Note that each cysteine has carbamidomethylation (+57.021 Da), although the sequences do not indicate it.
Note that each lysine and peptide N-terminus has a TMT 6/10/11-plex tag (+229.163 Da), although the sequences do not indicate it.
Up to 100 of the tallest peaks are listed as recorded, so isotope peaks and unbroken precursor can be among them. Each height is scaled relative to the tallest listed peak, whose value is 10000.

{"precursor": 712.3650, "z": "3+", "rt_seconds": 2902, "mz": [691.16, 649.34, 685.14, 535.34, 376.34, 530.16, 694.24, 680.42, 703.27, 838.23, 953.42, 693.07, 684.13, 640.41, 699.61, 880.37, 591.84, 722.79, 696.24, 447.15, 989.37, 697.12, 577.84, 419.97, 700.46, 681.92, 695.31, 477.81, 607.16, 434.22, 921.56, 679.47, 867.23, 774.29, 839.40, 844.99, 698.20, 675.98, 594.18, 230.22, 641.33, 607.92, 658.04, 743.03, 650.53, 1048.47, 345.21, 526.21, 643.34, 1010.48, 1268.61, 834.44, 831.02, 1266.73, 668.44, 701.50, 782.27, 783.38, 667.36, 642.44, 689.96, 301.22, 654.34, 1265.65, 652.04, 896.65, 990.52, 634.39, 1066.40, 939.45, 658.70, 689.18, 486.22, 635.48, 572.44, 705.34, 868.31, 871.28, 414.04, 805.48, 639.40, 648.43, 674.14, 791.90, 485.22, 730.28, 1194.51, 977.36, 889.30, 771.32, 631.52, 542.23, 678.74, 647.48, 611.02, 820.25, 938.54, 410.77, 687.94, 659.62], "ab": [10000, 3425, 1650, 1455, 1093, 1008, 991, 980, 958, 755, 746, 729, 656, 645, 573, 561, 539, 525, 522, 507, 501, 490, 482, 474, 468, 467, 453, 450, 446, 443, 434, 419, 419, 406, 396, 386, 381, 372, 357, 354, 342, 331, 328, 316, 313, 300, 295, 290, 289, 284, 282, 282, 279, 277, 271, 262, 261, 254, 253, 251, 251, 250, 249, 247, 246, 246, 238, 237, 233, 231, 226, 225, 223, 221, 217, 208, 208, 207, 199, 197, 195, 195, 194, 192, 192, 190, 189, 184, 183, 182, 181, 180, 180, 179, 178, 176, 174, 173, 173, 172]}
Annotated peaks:
* 376.34 = y1
* 447.15 = y2
* 594.18 = y3
* 691.16 = y4
* 838.23 = y5
* 953.42 = y6
* 1066.40 = y7
* 1268.61 = y9
* 703.27 = y10^2
* 345.21 = b1
* 643.34 = b4
* 867.23 = b6
* 535.34 = b8^2
* 649.34 = b10^2
* 694.24 = y10-H2O^2
* 868.31 = b6 isotope
Best candidate: DLGQSHSDLDM[+15.9949]PFAK (0.99)
Mods: oxidation on M11 | Mass error: -1.8 ppm | Backbone bonds with an ion: 11 of 14 | Observed mass: 2134.073 Da | Order taken from the database: L2-Q4, S7-D8

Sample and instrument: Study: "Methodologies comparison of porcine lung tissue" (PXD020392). Origin (species): Sus scrofa domesticus. Sample conditions: material: lung tissue; tmt mix: control and hydrogen sulfide inhalation lung samples; fraction: fraction 4. The digest was prepared with trypsin. Precursors were fragmented using CID; instrument: Orbitrap Fusion Lumos. MS2 resolution: low (0.5 m/z tolerance).